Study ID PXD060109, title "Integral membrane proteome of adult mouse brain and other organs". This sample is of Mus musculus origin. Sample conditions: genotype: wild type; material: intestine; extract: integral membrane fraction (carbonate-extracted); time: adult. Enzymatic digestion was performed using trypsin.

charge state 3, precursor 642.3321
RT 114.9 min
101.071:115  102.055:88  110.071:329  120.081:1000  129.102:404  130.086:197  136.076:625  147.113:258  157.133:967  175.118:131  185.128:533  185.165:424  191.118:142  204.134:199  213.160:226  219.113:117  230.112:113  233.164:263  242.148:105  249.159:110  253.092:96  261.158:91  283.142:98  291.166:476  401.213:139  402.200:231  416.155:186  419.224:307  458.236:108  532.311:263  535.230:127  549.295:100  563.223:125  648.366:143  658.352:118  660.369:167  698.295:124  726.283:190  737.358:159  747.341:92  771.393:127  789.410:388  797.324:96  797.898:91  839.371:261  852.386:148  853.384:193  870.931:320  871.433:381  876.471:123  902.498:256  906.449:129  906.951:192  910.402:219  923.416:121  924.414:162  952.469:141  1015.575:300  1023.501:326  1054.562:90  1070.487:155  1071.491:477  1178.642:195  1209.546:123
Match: LAFYDHYLIEQIQSGK
Reliability: very high
Elemental formula: C90H133N21O26
Intensity explained: 69%
Bond coverage: 13 of 15
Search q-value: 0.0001
From protein: Phospholipid-transporting ATPase IC (Atp8b1, Q148W0)
Residues: 505-520
Residues whose order the peaks leave open: F3-D5
Peak assignments:
101.071:115 [imm Q]  102.055:88 [imm E]  110.071:329 [imm H]  120.081:1000 [imm F]  129.102:404 [y1-H2O]  130.086:197 [y1-NH3]  136.076:625 [imm Y]  147.113:258 [y1]  157.133:967 [a2]  175.118:131 [unassigned]  185.128:533 [b2]  185.165:424 [unassigned]  191.118:142 [int(AF-CO)]  204.134:199 [y2]  213.160:226 [unassigned]  219.113:117 [int(AF)]  230.112:113 [unassigned]  233.164:263 [unassigned]  242.148:105 [int(QI)]  249.159:110 [unassigned]  253.092:96 [int(DH)]  261.158:91 [unassigned]  283.142:98 [unassigned]  291.166:476 [y3]  401.213:139 [y4-H2O]  402.200:231 [y4-NH3]  416.155:186 [int(YDH)]  419.224:307 [y4]  458.236:108 [unassigned]  532.311:263 [y5]  535.230:127 [unassigned]  549.295:100 [unassigned]  563.223:125 [int(FYDH)]  648.366:143 [unassigned]  658.352:118 [y11++]  660.369:167 [y6]  698.295:124 [unassigned]  726.283:190 [unassigned]  737.358:159 [unassigned]  747.341:92 [b6]  771.393:127 [y7-H2O]  789.410:388 [y7]  797.324:96 [unassigned]  797.898:91 [unassigned]  839.371:261 [unassigned]  852.386:148 [unassigned]  853.384:193 [unassigned]  870.931:320 [y14++]  871.433:381 [y14++ isotope]  876.471:123 [unassigned]  902.498:256 [y8]  906.449:129 [y15++]  906.951:192 [y15++ isotope]  910.402:219 [b7]  923.416:121 [unassigned]  924.414:162 [unassigned]  952.469:141 [unassigned]  1015.575:300 [y9]  1023.501:326 [b8]  1054.562:90 [unassigned]  1070.487:155 [unassigned]  1071.491:477 [unassigned]  1178.642:195 [y10]  1209.546:123 [unassigned]